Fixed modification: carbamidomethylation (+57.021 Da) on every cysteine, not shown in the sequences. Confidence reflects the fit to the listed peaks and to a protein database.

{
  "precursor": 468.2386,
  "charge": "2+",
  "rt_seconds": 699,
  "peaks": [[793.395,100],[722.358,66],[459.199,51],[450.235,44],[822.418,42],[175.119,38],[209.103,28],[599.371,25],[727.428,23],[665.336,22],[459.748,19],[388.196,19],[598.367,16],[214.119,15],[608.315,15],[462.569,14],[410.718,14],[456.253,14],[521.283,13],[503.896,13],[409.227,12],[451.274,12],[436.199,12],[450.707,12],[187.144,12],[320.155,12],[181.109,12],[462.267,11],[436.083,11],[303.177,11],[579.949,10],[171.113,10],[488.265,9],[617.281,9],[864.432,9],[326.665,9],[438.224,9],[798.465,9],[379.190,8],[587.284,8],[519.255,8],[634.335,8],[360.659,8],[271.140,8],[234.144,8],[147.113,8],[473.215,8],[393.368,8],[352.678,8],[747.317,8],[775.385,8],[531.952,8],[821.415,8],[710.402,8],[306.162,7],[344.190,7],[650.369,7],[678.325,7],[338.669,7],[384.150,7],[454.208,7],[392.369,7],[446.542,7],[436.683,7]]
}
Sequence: AAAGGSAFQR
Confidence: near certain
Alternatives: -
Mods: none | Mass error: +0.6 ppm | Backbone bonds with an ion: 8 of 9 | Protein match: Zinc finger (CCCH type) motif-containing protein (TGME49_294840, A0A125YMR1) | Taxon: Toxoplasma gondii | Neutral mass: 934.463 Da | Order taken from the database: A7-F8
Fragment matches: 175.119 -> y1 | 303.177 -> y2 | 521.283 -> y4 | 608.315 -> y5 | 665.336 -> y6 | 722.358 -> y7 | 793.395 -> y8 | 864.432 -> y9 | 214.119 -> b3 | 271.140 -> b4 | 352.678 -> y7-H2O^2+ | 775.385 -> y8-H2O | 388.196 -> y8-H2O^2+

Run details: Derived from Toxoplasma gondii ME49. Biotinylated proteins enriched on streptavidin magnetic beads, separated by SDS-PAGE, in-gel reduced, alkylated and trypsin-digested; peptides analysed by LC-MS/MS on Orbitrap Astral and Orbitrap Eclipse. Sample details: extract: streptavidin enrichment of biotinylated proteins, in-gel tryptic digest. The proteins underwent trypsin digestion.